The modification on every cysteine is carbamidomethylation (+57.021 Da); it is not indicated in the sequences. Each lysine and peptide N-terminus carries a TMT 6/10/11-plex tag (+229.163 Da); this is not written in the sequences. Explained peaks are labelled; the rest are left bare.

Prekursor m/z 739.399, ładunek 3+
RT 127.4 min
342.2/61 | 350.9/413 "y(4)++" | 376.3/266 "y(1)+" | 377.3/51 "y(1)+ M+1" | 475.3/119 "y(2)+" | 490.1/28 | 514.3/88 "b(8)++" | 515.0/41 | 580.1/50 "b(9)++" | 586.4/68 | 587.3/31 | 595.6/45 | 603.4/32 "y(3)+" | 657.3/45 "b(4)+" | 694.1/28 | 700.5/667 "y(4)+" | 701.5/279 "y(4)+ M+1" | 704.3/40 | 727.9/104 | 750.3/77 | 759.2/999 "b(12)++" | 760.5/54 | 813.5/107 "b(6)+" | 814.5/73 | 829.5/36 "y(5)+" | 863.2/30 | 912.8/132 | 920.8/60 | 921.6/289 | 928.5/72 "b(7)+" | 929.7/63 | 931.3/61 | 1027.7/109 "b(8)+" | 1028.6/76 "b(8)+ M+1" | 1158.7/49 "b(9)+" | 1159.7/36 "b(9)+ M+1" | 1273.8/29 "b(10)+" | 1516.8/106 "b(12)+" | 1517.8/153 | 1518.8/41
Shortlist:
1. GIWAGVDVMDNEPQVK - 99%
PTMs: only the fixed ones; Calculated monoisotopic mass: 2215.1713 Da; Cleavages seen: 11 of 15; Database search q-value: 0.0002; Source protein: Phosphoglycerate dehydrogenase (PAPYR_6384, A0ABQ8UHT1); Residues: 275-290; Protein's organism: Paratrimastix pyriformis; Observed mass: 2215.175 Da

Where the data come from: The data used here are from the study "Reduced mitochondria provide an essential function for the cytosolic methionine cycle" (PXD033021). The biological material was derived from Paratrimastix pyriformis. The sample: material: cells; tmt channels: differential centrifugation subcellular fractions (LOPIT). Digestion protease: trypsin. MS2 spectra: CID, acquired on Orbitrap Fusion. Low-resolution MS/MS; allow 0.5 m/z on fragment masses.